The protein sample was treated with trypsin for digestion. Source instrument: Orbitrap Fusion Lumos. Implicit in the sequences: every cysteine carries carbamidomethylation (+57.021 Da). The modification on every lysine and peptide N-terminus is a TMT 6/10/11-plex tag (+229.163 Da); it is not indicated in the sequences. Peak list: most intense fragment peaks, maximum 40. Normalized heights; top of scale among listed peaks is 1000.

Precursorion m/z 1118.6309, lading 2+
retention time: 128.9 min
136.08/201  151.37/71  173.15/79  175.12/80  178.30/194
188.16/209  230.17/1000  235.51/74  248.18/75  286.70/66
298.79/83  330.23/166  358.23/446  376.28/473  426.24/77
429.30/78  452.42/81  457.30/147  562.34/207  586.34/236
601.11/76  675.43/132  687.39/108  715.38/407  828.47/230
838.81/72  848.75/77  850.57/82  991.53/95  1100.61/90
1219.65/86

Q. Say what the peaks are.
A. 136.08 = imm(Y), 230.17 = tag ion, 330.23 = a(1), 358.23 = b(1), 376.28 = y(1), 429.30 = a(2), 457.30 = b(2), 562.34 = y(3), 586.34 = b(3), 675.43 = y(4), 687.39 = a(4), 715.38 = b(4), 828.47 = b(5), 991.53 = b(6)

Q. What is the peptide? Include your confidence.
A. QVEELYQSLLELGEK (99%)